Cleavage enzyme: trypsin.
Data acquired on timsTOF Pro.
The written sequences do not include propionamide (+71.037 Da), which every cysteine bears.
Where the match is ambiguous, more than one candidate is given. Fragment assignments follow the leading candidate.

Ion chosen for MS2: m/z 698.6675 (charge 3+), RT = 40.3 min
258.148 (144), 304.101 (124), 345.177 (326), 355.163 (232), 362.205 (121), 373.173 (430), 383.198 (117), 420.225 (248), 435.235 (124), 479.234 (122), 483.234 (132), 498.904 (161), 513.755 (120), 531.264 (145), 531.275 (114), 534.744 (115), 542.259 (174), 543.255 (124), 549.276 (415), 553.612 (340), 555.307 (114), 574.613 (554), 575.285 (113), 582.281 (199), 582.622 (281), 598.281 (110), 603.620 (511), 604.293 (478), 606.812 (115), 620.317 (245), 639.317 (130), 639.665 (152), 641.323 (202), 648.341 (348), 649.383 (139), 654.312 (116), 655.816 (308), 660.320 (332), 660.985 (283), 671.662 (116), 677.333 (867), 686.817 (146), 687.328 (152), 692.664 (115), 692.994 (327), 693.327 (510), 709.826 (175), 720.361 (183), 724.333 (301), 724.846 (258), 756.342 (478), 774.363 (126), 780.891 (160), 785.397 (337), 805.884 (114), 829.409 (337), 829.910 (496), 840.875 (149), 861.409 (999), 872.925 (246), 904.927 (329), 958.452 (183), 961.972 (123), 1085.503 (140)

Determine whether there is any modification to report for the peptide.
Yes. Modification entry: deamidation on N1 and oxidation on M8.

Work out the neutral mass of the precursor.
Result 2092.981 Da; calc: (m/z − 1.00728) × 3.

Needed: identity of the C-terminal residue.
Lysine, i.e. K.

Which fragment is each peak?
| m/z | ion |
|---|---|
| 420.225 | y3 +CVK |
| 549.276 | y4 +E |
| 648.341 | y5 +V |
| 785.397 | y6 +H |
| 479.234 | y8^2 +GD |
| 1085.503 | y9 +Q |
| 543.255 | y9^2 |
| 756.342 | y13^2 |
| 861.409 | y15^2 +PL |
| 904.927 | y16^2 +S |
| 603.620 | y16^3 |
| 660.320 | y18^3 +GL |
| 373.173 | b4 |
| 720.361 | b7 +PLH |
| 531.264 | y4-H2O |
| 534.744 | y9-NH3^2 |
| 829.409 | y15-CH4SO^2 |
| 872.925 | y16-CH4SO^2 |
| 355.163 | b4-H2O |
| 258.148 | a3 |
| 345.177 | a4 |
| 677.333 | precursor-CH4SO^3 |
| 692.664 | precursor-H2O^3 |
| 692.994 | precursor-NH3^3 |
| 435.235 | int. SPLH |
| 693.327 | precursor-NH3^3+i |
| 829.910 | y15-CH4SO^2+i |

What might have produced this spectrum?
1) N[Deamidated]GLSPLHM[Oxidation]AAQGDHVECVK (highly likely)